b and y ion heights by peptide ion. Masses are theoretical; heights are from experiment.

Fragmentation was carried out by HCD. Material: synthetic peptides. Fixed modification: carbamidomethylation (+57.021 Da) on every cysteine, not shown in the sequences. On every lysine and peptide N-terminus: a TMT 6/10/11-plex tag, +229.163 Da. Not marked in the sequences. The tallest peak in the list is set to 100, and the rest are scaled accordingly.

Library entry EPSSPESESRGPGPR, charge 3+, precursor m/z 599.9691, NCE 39
175.119(13%) [y1]|213.627(1%) [y4++]|
272.172(3%) [y2]|320.188(2%) [y6++]|
329.193(2%) [y3]|359.213(54%) [b1]|
363.704(53%) [y7++]|426.246(9%) [y4]|
428.225(3%) [y8++]|456.266(2%) [b2]|
471.741(44%) [y9++]|483.267(24%) [y5]|
543.298(13%) [b3]|584.789(11%) [y11++]|
628.305(4%) [y12++]|630.330(48%) [b4]|
658.320(11%) [b10++]|671.821(4%) [y13++]|
686.831(6%) [b11++]|720.347(100%) [y14++]|
726.401(2%) [y7]|763.868(12%) [b13++]|
812.394(11%) [b14++]|856.425(15%) [b6]|
942.475(2%) [y9]|943.457(3%) [b7]|
1072.500(5%) [b8]

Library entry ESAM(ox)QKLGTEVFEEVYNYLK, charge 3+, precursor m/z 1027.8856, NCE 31
359.213(20%) [b1]|376.276(69%) [y1]|
489.360(53%) [y2]|517.282(4%) [b3]|
575.321(17%) [b6++]|631.863(31%) [b7++]|
652.423(35%) [y3]|660.373(11%) [b8++]|
664.317(4%) [b4]|710.897(11%) [b9++]|
766.466(61%) [y4]|775.418(59%) [b10++]|
824.953(63%) [b11++]|898.487(47%) [b12++]|
929.529(100%) [y5]|963.008(60%) [b13++]|
1077.064(89%) [b15++]|1145.640(8%) [y15++]|
1157.640(31%) [y7]|1158.595(53%) [b16++]|
1209.670(8%) [y16++]|1215.617(33%) [b17++]|
1286.683(39%) [y8]|1297.148(28%) [b18++]|
1353.690(26%) [b19++]|1362.222(12%) [y19++]|
1433.751(31%) [y9]|1532.820(15%) [y10]|
1661.862(6%) [y11]

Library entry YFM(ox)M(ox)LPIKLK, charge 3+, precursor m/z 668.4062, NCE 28
376.276(42%) [y1]|393.234(40%) [b1]|
423.812(25%) [y3++]|489.360(26%) [y2]|
528.881(100%) [y5++]|540.302(11%) [b2]|
585.423(16%) [y6++]|658.941(12%) [y7++]|
687.337(9%) [b3]|732.458(7%) [y8++]|
757.929(16%) [b8++]|805.993(18%) [y9++]|
814.471(18%) [b9++]|834.373(8%) [b4]|
846.618(11%) [y3]|947.457(11%) [b5]|
1056.755(16%) [y5]

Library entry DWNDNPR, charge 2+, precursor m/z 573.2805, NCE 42
175.119(66%) [y1]|272.172(43%) [y2]|
345.197(67%) [b1]|386.215(99%) [y3]|
501.242(7%) [y4]|531.276(22%) [b2]|
615.284(8%) [y5]|645.319(27%) [b3]|
760.346(100%) [b4]|801.364(66%) [y6]|
874.389(30%) [b5]

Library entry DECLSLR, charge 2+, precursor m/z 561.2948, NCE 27
175.119(100%) [y1]|288.203(8%) [y2]|
345.197(43%) [b1]|375.235(7%) [y3]|
474.240(22%) [b2]|488.319(5%) [y4]|
634.270(13%) [b3]|648.350(24%) [y5]|
747.354(26%) [b4]|777.392(26%) [y6]|
834.386(36%) [b5]|947.471(29%) [b6]

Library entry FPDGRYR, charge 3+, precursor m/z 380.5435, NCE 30
175.119(6%) [y1]|276.156(100%) [y4++]|
338.182(8%) [y2]|377.239(19%) [b1]|
382.196(6%) [y6++]|401.724(2%) [b5++]|
589.318(28%) [b3]

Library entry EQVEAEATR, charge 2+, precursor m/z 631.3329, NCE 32
175.119(72%) [y1]|276.167(7%) [y2]|
347.204(73%) [y3]|359.213(49%) [b1]|
476.246(4%) [y4]|487.271(31%) [b2]|
547.283(60%) [y5]|586.340(29%) [b3]|
676.326(18%) [y6]|715.382(78%) [b4]|
775.394(25%) [y7]|786.419(43%) [b5]|
903.453(48%) [y8]|915.462(100%) [b6]|
986.499(52%) [b7]|1087.547(35%) [b8]